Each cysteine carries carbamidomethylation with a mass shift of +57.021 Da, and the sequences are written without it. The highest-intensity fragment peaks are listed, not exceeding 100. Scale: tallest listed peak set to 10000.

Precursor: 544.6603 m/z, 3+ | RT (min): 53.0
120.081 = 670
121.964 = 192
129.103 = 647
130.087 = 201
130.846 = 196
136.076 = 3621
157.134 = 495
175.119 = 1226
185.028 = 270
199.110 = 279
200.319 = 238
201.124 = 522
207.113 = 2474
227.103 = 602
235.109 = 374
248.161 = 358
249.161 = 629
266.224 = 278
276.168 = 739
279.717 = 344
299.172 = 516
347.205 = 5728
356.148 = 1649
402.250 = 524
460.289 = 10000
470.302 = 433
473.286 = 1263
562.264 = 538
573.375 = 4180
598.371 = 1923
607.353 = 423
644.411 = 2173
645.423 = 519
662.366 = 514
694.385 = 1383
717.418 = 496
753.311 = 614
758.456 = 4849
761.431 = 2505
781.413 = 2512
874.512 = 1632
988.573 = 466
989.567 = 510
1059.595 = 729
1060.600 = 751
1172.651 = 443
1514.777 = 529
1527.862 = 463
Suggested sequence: VTRLQYLNALLATR
ID confidence: firm
Formula: C73H126N22O20 | Calculated mass: 1630.9519 Da | Matched intensity: 66% | Cleavages seen: 10 of 13 | Protein: Metal transporter CNNM3 (CNNM3, Q8NE01) | Location: 641-654 | Protein's organism: Homo sapiens | Neutral mass: 1630.959 Da
Marked peaks: 136.08 = imm(Y), 175.12 = y1+, 201.12 = b2+, 276.17 = y2+, 299.17 = int(LNA), 347.21 = y3+, 460.29 = y4+, 573.38 = y5+, 598.37 = b5+, 644.41 = y6+, 758.46 = y7+, 761.43 = b6+, 874.51 = b7+, 988.57 = b8+, 1059.60 = b9+, 1060.60 = b9+ isotope

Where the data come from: Sample species: Homo sapiens. Digest: trypsin. Fragmentation type: HCD.